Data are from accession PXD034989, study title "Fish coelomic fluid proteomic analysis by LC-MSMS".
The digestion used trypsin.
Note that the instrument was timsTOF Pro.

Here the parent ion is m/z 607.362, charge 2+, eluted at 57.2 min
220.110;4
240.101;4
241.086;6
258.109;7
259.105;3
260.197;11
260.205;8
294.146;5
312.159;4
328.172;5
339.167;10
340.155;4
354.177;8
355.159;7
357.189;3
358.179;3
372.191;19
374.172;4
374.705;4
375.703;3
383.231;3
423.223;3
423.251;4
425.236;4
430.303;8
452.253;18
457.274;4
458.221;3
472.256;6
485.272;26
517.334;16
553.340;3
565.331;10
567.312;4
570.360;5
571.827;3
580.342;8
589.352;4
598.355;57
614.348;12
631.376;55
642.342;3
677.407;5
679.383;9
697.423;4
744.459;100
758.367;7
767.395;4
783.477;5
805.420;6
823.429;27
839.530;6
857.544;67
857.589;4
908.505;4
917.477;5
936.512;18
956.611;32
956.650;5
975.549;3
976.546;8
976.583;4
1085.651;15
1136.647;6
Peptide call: QEVILNSGILK [0.99]
Mods: none
Chemical formula: C54H96N14O17
Matched intensity: 68%
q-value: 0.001
Precursor neutral mass: 1212.709 Da
Assigned peaks: y7 at 744.459 | y8 at 857.544 | precursor-H2O^2 at 598.355 | y6 at 631.376 | y9 at 956.611 | b8-H2O at 823.429 | b4-H2O at 452.253 | b9-H2O at 936.512 | y5 at 517.334 | y10 at 1085.651 | y6-NH3 at 614.348 | y2 at 260.197 | b3-H2O at 339.167 | b5-H2O at 565.331 | b6-H2O at 679.383 | y4 at 430.303 | b2 at 258.109 | y8-H2O at 839.530 | b2-H2O at 240.101 | b3-NH3 at 340.155 | b7-NH3 at 767.395 | internal NSG at 259.105